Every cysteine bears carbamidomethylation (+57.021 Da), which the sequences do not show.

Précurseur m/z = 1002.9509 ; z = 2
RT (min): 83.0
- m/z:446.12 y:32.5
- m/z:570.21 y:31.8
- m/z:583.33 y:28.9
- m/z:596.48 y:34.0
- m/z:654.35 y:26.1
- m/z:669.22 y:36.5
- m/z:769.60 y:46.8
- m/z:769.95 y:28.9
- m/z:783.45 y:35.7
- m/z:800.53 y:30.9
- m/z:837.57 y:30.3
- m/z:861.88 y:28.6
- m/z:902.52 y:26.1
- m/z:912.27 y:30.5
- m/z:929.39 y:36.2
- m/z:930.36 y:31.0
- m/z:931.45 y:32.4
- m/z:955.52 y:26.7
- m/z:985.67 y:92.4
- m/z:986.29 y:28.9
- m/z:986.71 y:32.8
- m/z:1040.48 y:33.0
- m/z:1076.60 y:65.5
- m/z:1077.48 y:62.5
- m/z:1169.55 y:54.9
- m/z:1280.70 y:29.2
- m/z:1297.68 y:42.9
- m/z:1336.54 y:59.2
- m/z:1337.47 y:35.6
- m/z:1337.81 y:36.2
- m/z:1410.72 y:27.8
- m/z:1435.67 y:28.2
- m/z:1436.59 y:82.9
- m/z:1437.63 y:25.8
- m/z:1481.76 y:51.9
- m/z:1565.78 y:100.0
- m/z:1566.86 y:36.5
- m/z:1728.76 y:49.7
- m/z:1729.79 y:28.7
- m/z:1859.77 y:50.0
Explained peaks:
y4: 570.21
y5: 669.22
y6: 800.53
y7: 929.39
b9: 1076.60
b11: 1336.54
b12: 1435.67
b11 13C: 1337.47
Rank 1: LAEQAERYDEMVEYMK
Confidence: 0.90
Alternative assignments: none found
Chemical formula: C86H133N21O30S2
Monoisotopic mass: 2003.8969 Da
Precursor mass error: -4.8 ppm
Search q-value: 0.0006
Precursor neutral mass: 2003.887 Da
Order not fixed by the main ion series: L1-D9, E13-K16

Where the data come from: Source organism: Prymnesium parvum. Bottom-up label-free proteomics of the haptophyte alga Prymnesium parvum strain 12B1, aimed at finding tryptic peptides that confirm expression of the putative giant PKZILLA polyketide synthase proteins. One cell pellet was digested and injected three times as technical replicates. Sample conditions: strain: 12B1; material: lyophilized cell pellet; extract: tryptic peptides (urea/SDS lysate). Protease for the digest: trypsin. How were the spectra acquired? On Orbitrap Fusion, using CID. Fragment masses are of low resolution, good to about 0.5 m/z.